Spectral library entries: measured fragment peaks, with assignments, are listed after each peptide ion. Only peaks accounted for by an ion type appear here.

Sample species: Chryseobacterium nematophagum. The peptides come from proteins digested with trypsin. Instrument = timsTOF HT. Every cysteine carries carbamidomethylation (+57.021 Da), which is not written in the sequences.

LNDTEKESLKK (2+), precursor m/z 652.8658
    475.327 7 y4+
    481.775 2 y8++
    539.296 2 y9++
    573.255 3 b5+
    732.465 3 y6+
    861.499 2 y7+
    917.417 3 b8+
    962.561 2 y8+
    1030.507 2 b9+
    1191.622 21 y10+
    1304.709 100 parent+
Reliability: high, 90%

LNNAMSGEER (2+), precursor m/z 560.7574
    228.135 23 b2+
    304.166 25 y2+
    433.205 13 y3+
    577.260 52 y5+
    690.290 15 y6-H2O+
    708.290 100 y6+
    779.336 57 y7+
    893.374 43 y8+
Reliability: very high, 99%

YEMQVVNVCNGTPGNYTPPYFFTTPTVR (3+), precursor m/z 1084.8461
    472.285 7 y4+
    533.238 6 internal PGNYT
    552.218 2 b4+
    573.329 2 y5+
    651.284 7 b5+
    674.379 3 y6+
    750.352 12 b6+
    821.455 7 y7+
    864.398 2 b7+
    920.452 2 y16-H2O++
    963.459 9 b8+
    968.529 2 y8+
    1079.160 5 parent-NH3+++
    1131.589 3 y9+
    1228.634 3 y10+
    1325.690 100 y11+
    1395.597 7 b12+
    1426.747 11 y12+
    1826.780 7 b16+
    1857.922 18 y16+
    1910.816 4 b17-NH3+
    1927.838 7 b17+
    2130.031 4 y19+
    2273.048 2 y20-NH3+
    2290.060 14 y20+
    2389.130 4 y21+
    2503.172 13 y22+
    2764.231 2 b24-NH3+
Reliability: very high, 99%

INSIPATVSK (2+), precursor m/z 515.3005
    234.141 4 y2+
    297.156 21 b3-H2O+
    315.166 15 b3+
    383.231 9 internal IPAT
    410.241 5 b4-H2O+
    505.295 11 y5+
    506.780 4 parent-NH3++
    602.353 100 y6+
    715.445 10 y7+
    779.441 5 b8-NH3+
    802.468 35 y8+
    916.507 30 y9+
Reliability: very high, 99%

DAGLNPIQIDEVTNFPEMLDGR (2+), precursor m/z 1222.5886
    347.171 34 y3+
    357.180 39 b4+
    471.218 34 b5+
    568.270 26 b6+
    681.349 44 b7+
    809.398 32 y14-H2O++
    809.419 48 b8+
    817.390 75 y7+
    922.499 75 b9+
    964.464 62 y8+
    1044.513 39 y18++
    1078.499 33 y9+
    1179.543 70 y10+
    1214.075 54 parent-NH3++
    1278.623 22 y11+
    1627.797 31 b15+
    1955.944 66 y17-H2O+
    1973.962 100 y17+
    2258.110 66 y20+
Reliability: very high, 99%